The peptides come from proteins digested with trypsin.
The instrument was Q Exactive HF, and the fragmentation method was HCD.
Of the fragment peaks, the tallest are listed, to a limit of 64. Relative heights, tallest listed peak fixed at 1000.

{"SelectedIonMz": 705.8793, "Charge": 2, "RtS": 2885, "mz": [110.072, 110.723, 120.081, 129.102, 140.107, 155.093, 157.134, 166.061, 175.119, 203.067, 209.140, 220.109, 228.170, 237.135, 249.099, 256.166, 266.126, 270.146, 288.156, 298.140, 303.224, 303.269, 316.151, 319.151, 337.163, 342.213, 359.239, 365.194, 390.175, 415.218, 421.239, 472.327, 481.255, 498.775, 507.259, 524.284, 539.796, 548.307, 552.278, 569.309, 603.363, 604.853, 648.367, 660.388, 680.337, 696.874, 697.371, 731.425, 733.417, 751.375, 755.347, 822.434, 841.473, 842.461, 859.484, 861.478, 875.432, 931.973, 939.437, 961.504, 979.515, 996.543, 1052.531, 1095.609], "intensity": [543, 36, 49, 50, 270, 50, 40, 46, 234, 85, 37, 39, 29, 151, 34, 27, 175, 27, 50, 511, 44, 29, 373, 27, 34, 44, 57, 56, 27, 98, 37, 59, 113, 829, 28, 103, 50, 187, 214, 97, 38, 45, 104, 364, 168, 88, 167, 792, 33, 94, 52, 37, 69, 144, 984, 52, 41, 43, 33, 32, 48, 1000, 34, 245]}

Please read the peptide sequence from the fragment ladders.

The neutral mass calculated from the precursor m/z 705.8793 and charge 2+ is 1409.744 Da.

From the C-terminus, the y series, with water plus one proton (19.018) as its origin:
y1 175.119: +156.101 = R
y(n) 359.239: +184.120 = possibly A + L/I
y(n) 472.327: +113.088 = L/I
y(n) 603.363: +131.036 = M
y(n) 660.388: +57.025 = G
y(n) 731.425: +71.037 = A
y(n) 859.484: +128.059 = Q
y(n) 996.543: +137.059 = H
y(n) 1095.609: +99.066 = V
MH+ exceeds the last y ion by 315.14, corresponding to a stretch that the mass alone does not identify

b series from the N-terminal end, starting value H+ (1.007):
b2 203.067: +202.060 = possibly A + M, or C + V, or D + S
b3 316.151: +113.084 = L/I
b4 415.218: +99.067 = V
b5 552.278: +137.060 = H
b6 680.337: +128.059 = Q
b7 751.375: +71.038 = A
b9 939.437: +188.062 = possibly G + M, or S + T
From the end of the b ladder to the whole peptide (MH+, less water): 453.30 = a stretch that the mass alone does not identify

So far the sequence reads [202.060 Da]LVHQAGML[184.120 Da]R, with masses in place of the unread parts. Any L could be I.

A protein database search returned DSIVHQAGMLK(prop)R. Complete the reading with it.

Gap 202.060 -> DS (202.059)
Gap 184.120 -> K(prop) (184.121)
Total: 1409.745 Da calculated, 1409.744 Da from the precursor.

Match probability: 90%
Peak labels: 110.072 = immonium H | 175.119 = y1 | 203.067 = b2 | 209.140 = VH-28 internal | 237.135 = VH internal | 266.126 = HQ internal | 288.156 = a3 | 298.140 = b3-18 | 316.151 = b3 | 337.163 = HQA internal | 342.213 = y2-17 | 359.239 = y2 | 365.194 = VHQ internal | 415.218 = b4 | 472.327 = y3 | 498.775 = y8^2 | 524.284 = a5 | 539.796 = y9-17^2 | 548.307 = y9^2 | 552.278 = b5 | 603.363 = y4 | 604.853 = y10^2 | 648.367 = y11^2 | 660.388 = y5 | 680.337 = b6 | 696.874 = precursor-18^2 | 697.371 = precursor-17^2 | 731.425 = y6 | 751.375 = b7 | 842.461 = y7-17 | 859.484 = y7 | 939.437 = b9 | 979.515 = y8-17 | 996.543 = y8 | 1095.609 = y9